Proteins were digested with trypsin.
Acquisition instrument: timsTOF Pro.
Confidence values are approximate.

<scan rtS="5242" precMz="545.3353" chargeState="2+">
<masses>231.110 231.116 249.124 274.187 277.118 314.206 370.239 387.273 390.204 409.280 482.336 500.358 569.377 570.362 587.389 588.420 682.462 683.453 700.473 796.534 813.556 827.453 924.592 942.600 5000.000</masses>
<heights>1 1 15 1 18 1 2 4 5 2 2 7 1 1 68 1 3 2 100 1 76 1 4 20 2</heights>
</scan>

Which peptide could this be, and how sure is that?
FEILSLLVR
Confidence: confident

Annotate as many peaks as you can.
274.187 [y2]; 387.273 [y3]; 500.358 [y4]; 587.389 [y5]; 700.473 [y6]; 813.556 [y7]; 942.600 [y8]; 277.118 [b2]; 390.204 [b3]; 569.377 [y5-H2O]; 570.362 [y5-NH3]; 682.462 [y6-H2O]; 796.534 [y7-NH3]; 924.592 [y8-H2O]; 249.124 [a2]; 314.206 [internal ILS]